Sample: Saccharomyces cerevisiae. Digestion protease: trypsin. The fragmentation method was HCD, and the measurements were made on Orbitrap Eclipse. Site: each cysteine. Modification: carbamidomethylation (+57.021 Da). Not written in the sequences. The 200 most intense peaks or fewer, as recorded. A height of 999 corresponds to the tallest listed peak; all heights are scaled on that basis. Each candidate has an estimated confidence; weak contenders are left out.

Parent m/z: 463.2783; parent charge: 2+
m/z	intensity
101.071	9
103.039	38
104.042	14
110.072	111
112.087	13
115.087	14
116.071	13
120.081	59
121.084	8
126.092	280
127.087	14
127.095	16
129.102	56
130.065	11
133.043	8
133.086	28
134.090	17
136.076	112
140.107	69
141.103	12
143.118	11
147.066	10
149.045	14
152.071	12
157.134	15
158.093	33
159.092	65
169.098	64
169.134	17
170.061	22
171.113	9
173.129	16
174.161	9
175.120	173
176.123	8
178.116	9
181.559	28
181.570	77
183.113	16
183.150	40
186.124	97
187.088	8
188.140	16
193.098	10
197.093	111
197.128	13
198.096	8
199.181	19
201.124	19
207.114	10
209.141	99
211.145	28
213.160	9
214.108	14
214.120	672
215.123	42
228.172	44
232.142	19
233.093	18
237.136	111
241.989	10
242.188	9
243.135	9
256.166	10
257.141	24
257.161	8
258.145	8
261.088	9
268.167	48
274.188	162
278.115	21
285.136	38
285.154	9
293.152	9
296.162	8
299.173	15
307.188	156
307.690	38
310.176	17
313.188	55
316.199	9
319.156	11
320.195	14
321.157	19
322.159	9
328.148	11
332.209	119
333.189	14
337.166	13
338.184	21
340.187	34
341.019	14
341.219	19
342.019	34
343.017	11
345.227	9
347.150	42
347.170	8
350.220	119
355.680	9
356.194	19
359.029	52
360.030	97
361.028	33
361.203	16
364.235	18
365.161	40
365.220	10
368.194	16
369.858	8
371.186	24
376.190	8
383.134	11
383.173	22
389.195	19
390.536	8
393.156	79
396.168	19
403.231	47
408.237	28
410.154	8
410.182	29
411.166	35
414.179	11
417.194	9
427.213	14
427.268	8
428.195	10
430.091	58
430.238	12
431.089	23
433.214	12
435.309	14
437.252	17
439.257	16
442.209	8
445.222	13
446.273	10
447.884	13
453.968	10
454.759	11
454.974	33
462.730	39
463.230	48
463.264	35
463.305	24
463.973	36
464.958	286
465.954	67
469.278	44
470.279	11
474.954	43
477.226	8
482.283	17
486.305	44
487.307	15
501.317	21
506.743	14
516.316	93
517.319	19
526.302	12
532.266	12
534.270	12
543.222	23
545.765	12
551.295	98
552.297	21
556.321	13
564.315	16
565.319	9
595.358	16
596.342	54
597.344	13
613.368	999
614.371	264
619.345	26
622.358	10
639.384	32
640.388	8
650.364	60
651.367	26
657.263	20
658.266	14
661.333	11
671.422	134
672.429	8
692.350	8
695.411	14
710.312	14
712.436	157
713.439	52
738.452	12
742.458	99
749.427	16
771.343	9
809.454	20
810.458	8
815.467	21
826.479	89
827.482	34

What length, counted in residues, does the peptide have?
8 residues.

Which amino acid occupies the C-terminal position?
R (arginine).

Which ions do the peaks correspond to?
112.087: imm R-NH3
158.093: y1-NH3
169.134: int. VP-CO
175.120: y1
176.123: y1 iso1
183.150: int. PI-CO
186.124: a2
197.093: b2-NH3
197.128: int. VP
198.096: b2-NH3 iso1
211.145: int. PI
214.120: b2
215.123: b2 iso1
243.135: int. IE
257.161: y2-NH3
274.188: y2
296.162: b3-NH3
307.188: y5²⁺
307.690: y5²⁺ iso1
313.188: b3
340.187: int. PIE
403.231: y3
439.257: int. VPIE
516.316: y4
517.319: y4 iso1
595.358: y5-H2O
596.342: y5-NH3
597.344: y5-NH3 iso1
613.368: y5
614.371: y5 iso1
695.411: y6-NH3
712.436: y6
713.439: y6 iso1
809.454: y7-NH3
810.458: y7-NH3 iso1
826.479: y7
827.482: y7 iso1

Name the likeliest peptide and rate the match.
VNVPIEVR
Estimated confidence: confident, 99%

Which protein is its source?
F-box protein SKP2 (SKP2, P42843), residues 743 to 750.